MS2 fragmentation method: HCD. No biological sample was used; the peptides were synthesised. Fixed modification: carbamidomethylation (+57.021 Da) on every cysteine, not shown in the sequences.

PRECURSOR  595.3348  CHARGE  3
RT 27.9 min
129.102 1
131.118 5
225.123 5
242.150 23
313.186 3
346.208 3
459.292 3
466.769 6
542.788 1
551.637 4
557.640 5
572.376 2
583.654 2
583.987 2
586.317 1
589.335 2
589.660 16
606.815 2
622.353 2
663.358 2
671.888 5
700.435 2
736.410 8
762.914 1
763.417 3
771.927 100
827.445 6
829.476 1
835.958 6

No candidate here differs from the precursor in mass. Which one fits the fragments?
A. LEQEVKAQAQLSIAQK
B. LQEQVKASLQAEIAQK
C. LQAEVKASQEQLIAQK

C, sequence LQAEVKASQEQLIAQK. Matches among the b and y ions: 4 for A, 6 for B and 15 for C.

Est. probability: 99%
What each peak is: y14++ = 771.927, b2 = 242.150, precursor-NH3+++ = 589.660, y13++ = 736.410, y15++ = 835.958, y15-NH3++ = 827.445, y15+++ = 557.640, y12++ = 671.888, b2-NH3 = 225.123, y14-NH3++ = 763.417, b3 = 313.186, y3 = 346.208, y4 = 459.292, y11++ = 622.353, y5 = 572.376, b11++ = 606.815, b12++ = 663.358, y6 = 700.435, precursor-H2O+++ = 589.335, y7 = 829.476, y1-H2O = 129.102, b10++ = 542.788